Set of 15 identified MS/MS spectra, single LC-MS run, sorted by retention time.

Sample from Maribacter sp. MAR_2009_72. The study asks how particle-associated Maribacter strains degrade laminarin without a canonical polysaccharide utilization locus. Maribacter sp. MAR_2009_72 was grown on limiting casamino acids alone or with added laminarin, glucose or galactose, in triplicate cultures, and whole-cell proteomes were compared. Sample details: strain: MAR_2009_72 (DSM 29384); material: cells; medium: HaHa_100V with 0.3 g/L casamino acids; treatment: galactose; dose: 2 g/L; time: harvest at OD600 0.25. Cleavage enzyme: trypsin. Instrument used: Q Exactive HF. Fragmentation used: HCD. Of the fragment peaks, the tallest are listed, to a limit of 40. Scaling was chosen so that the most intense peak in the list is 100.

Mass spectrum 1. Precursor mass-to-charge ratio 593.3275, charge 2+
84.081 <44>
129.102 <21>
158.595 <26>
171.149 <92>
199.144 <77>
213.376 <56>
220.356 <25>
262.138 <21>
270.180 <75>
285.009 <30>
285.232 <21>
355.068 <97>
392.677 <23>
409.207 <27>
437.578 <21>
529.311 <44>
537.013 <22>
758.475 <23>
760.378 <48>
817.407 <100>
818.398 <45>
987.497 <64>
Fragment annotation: immonium K-NH3 84.081, y1-H2O 129.102, a2 171.149, b2 199.144, y2 262.138, b3 270.180, y8++ 409.207, y7 760.378, y8 817.407, y10 987.497
Likeliest peptide: VVAVGPGTKDDK - 0.90
Mods: none; Elemental formula: C51H88N14O18; Precursor error: +0.3 ppm; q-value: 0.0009; Observed mass: 1184.640 Da; Stretches of unproven order: P6-D10, D11-K12

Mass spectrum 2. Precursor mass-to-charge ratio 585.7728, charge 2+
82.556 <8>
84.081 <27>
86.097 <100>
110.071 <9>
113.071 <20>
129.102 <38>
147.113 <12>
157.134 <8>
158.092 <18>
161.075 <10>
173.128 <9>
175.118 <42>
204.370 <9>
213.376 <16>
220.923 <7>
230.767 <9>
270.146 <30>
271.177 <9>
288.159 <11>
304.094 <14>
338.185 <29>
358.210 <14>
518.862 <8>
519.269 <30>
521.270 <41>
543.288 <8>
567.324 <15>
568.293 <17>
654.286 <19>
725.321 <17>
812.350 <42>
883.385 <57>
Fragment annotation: immonium L/I 86.097, y1-NH3 158.092, y1 175.118, b3-H2O 270.146, b3 288.159, y2 338.185, y5 654.286, y6 725.321, y7 812.350, y8 883.385
Likeliest peptide: SSIASASNDYR - 0.99
Mods: none; Elemental formula: C47H75N15O20; Precursor error: -0.2 ppm; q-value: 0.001; Observed mass: 1169.531 Da; Stretches of unproven order: S1-I3, S7-D9

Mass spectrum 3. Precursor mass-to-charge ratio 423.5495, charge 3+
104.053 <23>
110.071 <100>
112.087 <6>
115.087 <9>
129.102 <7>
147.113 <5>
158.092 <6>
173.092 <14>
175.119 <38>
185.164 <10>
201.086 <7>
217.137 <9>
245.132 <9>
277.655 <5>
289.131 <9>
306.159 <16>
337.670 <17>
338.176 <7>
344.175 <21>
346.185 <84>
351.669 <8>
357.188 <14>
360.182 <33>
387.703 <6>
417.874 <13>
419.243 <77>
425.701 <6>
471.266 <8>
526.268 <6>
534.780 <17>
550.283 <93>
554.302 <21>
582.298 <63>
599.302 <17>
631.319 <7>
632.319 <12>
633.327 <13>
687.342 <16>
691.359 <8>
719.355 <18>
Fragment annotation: immonium H 110.071, immonium R-NH3 112.087, y1-NH3 158.092, y1 175.119, y5++ 344.175, b5-NH3++ 351.669, b5++ 360.182, precursor-NH3+++ 417.874, b3 419.243, y6++ 425.701, y4 550.283, b4 582.298, y5 687.342, b5 719.355
Likeliest peptide: VRYYHNFNR - 0.90
Mods: none; Elemental formula: C58H81N19O14; Precursor error: +4.4 ppm; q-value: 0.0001; Observed mass: 1267.627 Da; Stretches of unproven order: V1-Y3, N6-N8

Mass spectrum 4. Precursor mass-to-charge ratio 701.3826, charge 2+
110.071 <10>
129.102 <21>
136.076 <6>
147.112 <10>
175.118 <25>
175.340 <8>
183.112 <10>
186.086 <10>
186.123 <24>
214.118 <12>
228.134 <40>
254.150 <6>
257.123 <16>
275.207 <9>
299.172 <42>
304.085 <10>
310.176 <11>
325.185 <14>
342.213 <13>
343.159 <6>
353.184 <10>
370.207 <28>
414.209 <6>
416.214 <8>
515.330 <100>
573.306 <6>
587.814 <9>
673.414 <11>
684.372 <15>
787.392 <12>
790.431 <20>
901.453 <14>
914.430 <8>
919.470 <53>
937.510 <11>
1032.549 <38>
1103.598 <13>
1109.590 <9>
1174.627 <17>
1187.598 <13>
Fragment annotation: y1-H2O 129.102, y1 147.112, int. NA 186.086, b2 228.134, int. NAA 257.123, y2 275.207, b3 299.172, a4 342.213, b4-NH3 353.184, b4 370.207, y11++ 587.814, y7 790.431, y8-H2O 901.453, y8 919.470, y9 1032.549, y10 1103.598, y11 1174.627
Likeliest peptide: LNAAIEGTDLEKK - 0.99
Mods: none; Elemental formula: C60H104N16O22; Precursor error: -0.3 ppm; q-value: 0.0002; Observed mass: 1400.751 Da; Stretches of unproven order: L1-N2, G7-E11

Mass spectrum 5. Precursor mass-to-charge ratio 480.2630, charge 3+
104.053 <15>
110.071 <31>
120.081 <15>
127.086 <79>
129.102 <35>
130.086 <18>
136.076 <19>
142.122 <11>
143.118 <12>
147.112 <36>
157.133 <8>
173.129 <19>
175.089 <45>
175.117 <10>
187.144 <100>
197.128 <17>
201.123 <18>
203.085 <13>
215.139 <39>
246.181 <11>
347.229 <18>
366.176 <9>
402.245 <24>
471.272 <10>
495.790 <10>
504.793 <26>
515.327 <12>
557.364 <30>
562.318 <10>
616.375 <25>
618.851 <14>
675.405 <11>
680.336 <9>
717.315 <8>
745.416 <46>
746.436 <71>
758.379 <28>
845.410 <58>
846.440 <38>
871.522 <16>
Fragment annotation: immonium M 104.053, immonium H 110.071, y1-H2O 129.102, y1-NH3 130.086, y1 147.112, a2 175.089, b2 203.085, y2 246.181, y3 347.229, int. VEH 366.176, y9-H2O++ 495.790, y9++ 504.793, y5 557.364, y11++ 618.851, y8 871.522
Likeliest peptide: AMVEHSNLPITVK - 0.99
Mods: none; Elemental formula: C63H107N17O19S; Precursor error: +1.5 ppm; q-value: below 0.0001; Protein match: tRNA-dihydrouridine synthase (SAMN05192540_1114, A0A1H4KY93); Observed mass: 1437.767 Da; Stretches of unproven order: A1-M2, V3-E4, S6-L8, P9-I10

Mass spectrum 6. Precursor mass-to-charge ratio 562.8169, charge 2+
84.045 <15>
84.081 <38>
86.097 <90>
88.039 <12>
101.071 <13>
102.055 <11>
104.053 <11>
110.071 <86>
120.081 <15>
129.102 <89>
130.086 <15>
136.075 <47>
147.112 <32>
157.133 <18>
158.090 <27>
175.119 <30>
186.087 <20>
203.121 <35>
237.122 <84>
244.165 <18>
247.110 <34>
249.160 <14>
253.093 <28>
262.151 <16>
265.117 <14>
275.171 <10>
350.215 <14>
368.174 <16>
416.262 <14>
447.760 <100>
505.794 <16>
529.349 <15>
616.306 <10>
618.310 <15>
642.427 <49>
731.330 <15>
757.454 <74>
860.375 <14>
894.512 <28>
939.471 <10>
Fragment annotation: immonium Q-NH3 84.045, immonium L/I 86.097, immonium D 88.039, immonium Q 101.071, immonium M 104.053, immonium H 110.071, y1-NH3 158.090, y1 175.119, a2 203.121, int. HD 253.093, b3 368.174, y3 416.262, y7++ 447.760, y4 529.349, y5 642.427, y6 757.454, y7 894.512
Likeliest peptide: MVHDLILQR - 0.99
Mods: none; Elemental formula: C49H85N15O13S; Precursor error: +1.8 ppm; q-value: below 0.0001; Observed mass: 1123.619 Da; Stretches of unproven order: M1-V2, L7-Q8

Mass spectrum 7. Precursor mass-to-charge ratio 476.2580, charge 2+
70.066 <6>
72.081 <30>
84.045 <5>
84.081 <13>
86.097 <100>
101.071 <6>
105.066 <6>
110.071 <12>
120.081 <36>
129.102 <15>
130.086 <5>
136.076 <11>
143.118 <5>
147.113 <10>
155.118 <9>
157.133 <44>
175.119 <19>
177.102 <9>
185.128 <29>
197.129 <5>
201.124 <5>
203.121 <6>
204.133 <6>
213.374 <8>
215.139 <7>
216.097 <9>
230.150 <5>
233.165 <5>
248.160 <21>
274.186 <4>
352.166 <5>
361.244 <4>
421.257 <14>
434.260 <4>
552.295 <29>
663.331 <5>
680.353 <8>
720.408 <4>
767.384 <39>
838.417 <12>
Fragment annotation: immonium V 72.081, immonium Q-NH3 84.045, immonium L/I 86.097, immonium Q 101.071, immonium F 120.081, a2 157.133, y1 175.119, b2 185.128, int. SQ 216.097, y2 274.186, y3 421.257, y4 552.295, y5-NH3 663.331, y5 680.353, y6 767.384, y7 838.417
Likeliest peptide: LASQMFVR - 0.99
Mods: none; Elemental formula: C42H70N12O11S; Precursor error: +0.7 ppm; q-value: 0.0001; Observed mass: 950.501 Da; Stretches of unproven order: none

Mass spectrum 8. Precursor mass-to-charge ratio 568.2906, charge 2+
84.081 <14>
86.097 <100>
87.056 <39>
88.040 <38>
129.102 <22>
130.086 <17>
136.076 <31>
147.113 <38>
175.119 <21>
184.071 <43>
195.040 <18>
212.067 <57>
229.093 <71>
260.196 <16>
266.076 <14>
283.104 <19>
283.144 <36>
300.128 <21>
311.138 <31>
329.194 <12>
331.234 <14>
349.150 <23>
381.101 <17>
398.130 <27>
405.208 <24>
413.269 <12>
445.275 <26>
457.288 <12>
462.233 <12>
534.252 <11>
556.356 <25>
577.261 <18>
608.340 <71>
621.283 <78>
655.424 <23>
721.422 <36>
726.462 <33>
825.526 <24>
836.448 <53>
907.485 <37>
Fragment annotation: immonium K-NH3 84.081, immonium L/I 86.097, a1 87.056, immonium D 88.040, y1-H2O 129.102, y1-NH3 130.086, immonium Y 136.076, y1 147.113, b2-NH3 212.067, b2 229.093, y2 260.196, b3-NH3 283.104, b3 300.128, y3 331.234, int. YNA 349.150, b4-NH3 398.130, y4 445.275, int. IYNA 462.233, y5 608.340, y6 721.422, y7 836.448, y8 907.485
Likeliest peptide: NNADIYNAIK - 0.99
Mods: none; Elemental formula: C49H78N14O17; Precursor error: -0.3 ppm; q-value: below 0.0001; Observed mass: 1134.567 Da; Stretches of unproven order: none

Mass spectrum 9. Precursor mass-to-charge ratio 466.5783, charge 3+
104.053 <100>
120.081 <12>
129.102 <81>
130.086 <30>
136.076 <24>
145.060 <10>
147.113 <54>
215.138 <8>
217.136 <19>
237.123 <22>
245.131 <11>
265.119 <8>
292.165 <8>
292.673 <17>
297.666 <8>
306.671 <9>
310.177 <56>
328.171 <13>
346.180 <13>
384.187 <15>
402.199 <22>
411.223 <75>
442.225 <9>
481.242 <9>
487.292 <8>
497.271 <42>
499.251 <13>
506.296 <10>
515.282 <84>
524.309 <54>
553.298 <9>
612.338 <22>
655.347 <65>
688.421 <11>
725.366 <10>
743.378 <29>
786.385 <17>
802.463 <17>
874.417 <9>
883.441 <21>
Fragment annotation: immonium M 104.053, y1-H2O 129.102, y1-NH3 130.086, immonium Y 136.076, a2 145.060, y1 147.113, int. IT 215.138, int. MI-CO 217.136, int. TY-CO 237.123, int. MI 245.131, int. TY 265.119, y2-H2O 292.165, b6-H2O++ 297.666, b6++ 306.671, y2 310.177, int. MIT-H2O 328.171, int. MIT 346.180, b4-H2O 384.187, b4 402.199, y3 411.223, y7++ 442.225, b5-H2O 497.271, y4-H2O 506.296, b5 515.282, y4 524.309, b6 612.338, y5 655.347, b7-H2O 725.366, b7 743.378, y6 786.385, b8 874.417, y7 883.441
Likeliest peptide: DGTKIPMMITYK - 0.98
Mods: none; Elemental formula: C62H104N14O18S2; Precursor error: +2.6 ppm; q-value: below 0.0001; Observed mass: 1396.713 Da; Stretches of unproven order: D1-K4

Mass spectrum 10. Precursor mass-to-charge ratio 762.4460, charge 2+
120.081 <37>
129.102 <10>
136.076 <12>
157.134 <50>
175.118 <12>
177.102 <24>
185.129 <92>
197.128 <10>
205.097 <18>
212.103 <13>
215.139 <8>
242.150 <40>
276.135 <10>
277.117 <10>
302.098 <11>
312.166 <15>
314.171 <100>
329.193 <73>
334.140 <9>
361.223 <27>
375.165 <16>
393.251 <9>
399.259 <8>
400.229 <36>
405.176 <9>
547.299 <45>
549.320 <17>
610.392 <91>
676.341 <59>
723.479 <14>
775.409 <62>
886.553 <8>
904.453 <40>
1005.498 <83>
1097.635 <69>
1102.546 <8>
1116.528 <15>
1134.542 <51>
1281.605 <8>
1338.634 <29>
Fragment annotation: y1-H2O 129.102, immonium Y 136.076, a2 157.134, b2 185.129, b3 314.171, int. PNY 375.165, int. PPVV 393.251, y4-NH3 399.259, y10++ 549.320, y6 610.392, y7 723.479, y10 1097.635
Likeliest peptide: LAEIPNYLPPVVAK - 0.90
Mods: none; Elemental formula: C73H118N16O19; Precursor error: +1.0 ppm; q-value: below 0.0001; Observed mass: 1522.877 Da; Stretches of unproven order: L1-A2, P5-Y7, P9-K14
Looks chimeric with: LAGFETEVEFAPGR/2 at m/z 761.88, with y1 175.118, b3 242.150, y3 329.193, y4 400.229, y5 547.299, y6 676.341, y7 775.409, y8 904.453, y9 1005.498, y10 1134.542, y11 1281.605, y12 1338.634

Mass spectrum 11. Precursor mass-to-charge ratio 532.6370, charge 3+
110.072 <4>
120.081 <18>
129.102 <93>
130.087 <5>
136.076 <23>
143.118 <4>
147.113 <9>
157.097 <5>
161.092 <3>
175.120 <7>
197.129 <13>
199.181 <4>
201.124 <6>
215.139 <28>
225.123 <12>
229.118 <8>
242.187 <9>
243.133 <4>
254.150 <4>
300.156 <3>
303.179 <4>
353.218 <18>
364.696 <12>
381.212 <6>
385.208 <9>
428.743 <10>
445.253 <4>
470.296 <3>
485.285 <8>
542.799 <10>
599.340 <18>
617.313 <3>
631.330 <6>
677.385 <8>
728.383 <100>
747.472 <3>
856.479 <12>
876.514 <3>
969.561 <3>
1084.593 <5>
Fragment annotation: int. GV-CO 129.102, int. GV 157.097, y1 175.120, int. ID-CO 201.124, a2 215.139, b2-H2O 225.123, int. ID 229.118, int. IK 242.187, b2 243.133, b3 300.156, y6++ 364.696, b4-H2O 381.212, int. GVID 385.208, y7++ 428.743, y4 445.253, int. IDIK 470.296, y8++ 485.285, y9++ 542.799, y10++ 599.340, y5 631.330, y12++ 677.385, y6 728.383, y7 856.479, y8 969.561, y9 1084.593
Likeliest peptide: ELGVIDIKPWGNVR - 0.99
Mods: none; Elemental formula: C73H118N20O20; Precursor error: +3.8 ppm; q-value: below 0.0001; Observed mass: 1594.889 Da; Stretches of unproven order: E1-L2, G11-V13

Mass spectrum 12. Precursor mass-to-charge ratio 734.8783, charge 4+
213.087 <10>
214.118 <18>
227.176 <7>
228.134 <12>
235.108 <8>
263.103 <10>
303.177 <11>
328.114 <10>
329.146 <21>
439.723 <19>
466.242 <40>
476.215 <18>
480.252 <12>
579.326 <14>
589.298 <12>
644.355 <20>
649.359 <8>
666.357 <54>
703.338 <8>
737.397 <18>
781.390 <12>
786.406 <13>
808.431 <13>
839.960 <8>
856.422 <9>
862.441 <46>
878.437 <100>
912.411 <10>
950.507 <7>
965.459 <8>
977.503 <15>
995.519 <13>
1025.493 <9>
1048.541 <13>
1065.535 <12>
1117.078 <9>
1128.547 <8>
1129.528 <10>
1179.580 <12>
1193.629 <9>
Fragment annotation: int. PD 213.087, int. IL 227.176, int. LN 228.134, y7++ 439.723, b8++ 480.252, y5 666.357, y6 781.390, b7 862.441, y7 878.437, y8 977.503, y9 1048.541
Likeliest peptide: TFRETLNPILENEAIM(ox)AVPDQYSIR - 0.90
Mods: oxidation on M16; Elemental formula: C129H206N34O42S; Precursor error: +3.1 ppm; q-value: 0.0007; Observed mass: 2935.484 Da; Stretches of unproven order: T1-N7, I9-M16, Q21-R25
Looks chimeric with: NVDFINPDDVQTATVLKDAAAASIYGAR/4 at m/z 734.63, with b2 214.118, y3 303.177, b3 329.146, y4 466.242, b4 476.215, y5 579.326, b5 589.298, b6 703.338, y7 737.397, y8 808.431, y10 950.507, y11 1065.535, y12 1193.629

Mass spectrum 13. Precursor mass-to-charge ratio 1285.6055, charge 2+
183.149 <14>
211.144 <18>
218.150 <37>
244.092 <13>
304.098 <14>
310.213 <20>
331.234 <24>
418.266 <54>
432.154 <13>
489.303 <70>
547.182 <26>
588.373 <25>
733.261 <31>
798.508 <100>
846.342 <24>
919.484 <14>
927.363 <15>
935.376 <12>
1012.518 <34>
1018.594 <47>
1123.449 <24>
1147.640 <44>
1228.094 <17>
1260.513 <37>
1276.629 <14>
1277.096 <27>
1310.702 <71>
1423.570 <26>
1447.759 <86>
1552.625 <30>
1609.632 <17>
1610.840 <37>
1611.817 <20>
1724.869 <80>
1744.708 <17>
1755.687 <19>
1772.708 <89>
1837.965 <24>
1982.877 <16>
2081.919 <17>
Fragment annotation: int. PL-CO 183.149, int. PL 211.144, y2 218.150, int. QD 244.092, b3 304.098, int. PLV 310.213, y3 331.234, y4 418.266, b4 432.154, y5 489.303, b5 547.182, y6 588.373, b6 733.261, y8 798.508, b7 846.342, y16++ 919.484, b15++ 935.376, y17++ 1012.518, y10 1018.594, b9 1123.449, y11 1147.640, y21++ 1228.094, b10 1260.513, precursor-NH3++ 1277.096, y12 1310.702, b11 1423.570, y13 1447.759, b12 1552.625, b13 1609.632, y14 1610.840, y15 1724.869, a14 1744.708, b14-NH3 1755.687, b14 1772.708, y16 1837.965, b17 2081.919
Likeliest peptide: DGMQDWINYHYEGYPLVASLAK - 0.99
Mods: none; Elemental formula: C118H168N28O35S; Precursor error: +0.7 ppm; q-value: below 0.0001; Observed mass: 2569.196 Da; Stretches of unproven order: G2-M3, A21-K22

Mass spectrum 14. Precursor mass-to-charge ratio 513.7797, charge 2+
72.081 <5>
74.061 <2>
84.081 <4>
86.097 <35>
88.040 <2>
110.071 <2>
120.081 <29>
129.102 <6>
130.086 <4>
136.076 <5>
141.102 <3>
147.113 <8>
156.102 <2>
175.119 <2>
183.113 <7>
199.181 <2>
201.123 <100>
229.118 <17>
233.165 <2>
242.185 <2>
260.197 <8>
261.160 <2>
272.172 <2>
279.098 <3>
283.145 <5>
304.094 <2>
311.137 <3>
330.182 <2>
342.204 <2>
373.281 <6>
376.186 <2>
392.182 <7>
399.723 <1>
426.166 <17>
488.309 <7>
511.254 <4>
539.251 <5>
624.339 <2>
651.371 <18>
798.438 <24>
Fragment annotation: immonium K-NH3 84.081, immonium L/I 86.097, a1 88.040, immonium F 120.081, y1-H2O 129.102, y1-NH3 130.086, immonium Y 136.076, y1 147.113, a2 201.123, b2 229.118, int. LF-CO 233.165, y2-H2O 242.185, y2 260.197, int. LF 261.160, int. YD 279.098, int. FY-CO 283.145, int. FY 311.137, int. DLL 342.204, y3 373.281, b3 376.186, int. YDL 392.182, y6++ 399.723, int. FYD 426.166, y4 488.309, a4 511.254, b4 539.251, y5 651.371, y6 798.438
Likeliest peptide: DLFYDLLK - 0.99
Mods: none; Elemental formula: C50H75N9O14; Precursor error: +1.5 ppm; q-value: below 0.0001; Observed mass: 1025.545 Da; Stretches of unproven order: D1-L2

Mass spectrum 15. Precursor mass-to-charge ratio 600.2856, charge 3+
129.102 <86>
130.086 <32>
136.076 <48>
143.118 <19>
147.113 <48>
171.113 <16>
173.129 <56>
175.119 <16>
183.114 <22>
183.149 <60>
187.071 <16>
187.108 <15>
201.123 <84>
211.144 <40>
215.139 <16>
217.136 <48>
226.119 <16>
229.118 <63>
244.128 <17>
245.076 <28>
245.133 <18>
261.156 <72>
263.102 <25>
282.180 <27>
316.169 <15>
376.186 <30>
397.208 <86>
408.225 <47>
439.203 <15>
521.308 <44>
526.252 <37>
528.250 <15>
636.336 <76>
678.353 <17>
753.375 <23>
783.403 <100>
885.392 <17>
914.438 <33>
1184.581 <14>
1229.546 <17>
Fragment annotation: y1-H2O 129.102, y1-NH3 130.086, y1 147.113, int. PL-CO 183.149, int. AD 187.071, a2 201.123, int. PL 211.144, b2 229.118, y2-NH3 244.128, int. DE 245.076, y2 261.156, int. FD 263.102, int. PLA 282.180, int. FDL 376.186, int. PLAD 397.208, y3 408.225, b4-H2O 439.203, y4 521.308, int. PLADE 526.252, y5 636.336, y6 783.403, b8 885.392, y7 914.438, y10 1229.546
Likeliest peptide: EVMPLADEMFDLFNK - 0.99
Mods: none; Elemental formula: C81H123N17O25S2; Precursor error: +1.8 ppm; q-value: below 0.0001; Observed mass: 1797.835 Da; Stretches of unproven order: E1-V2, M3-L5, A6-E8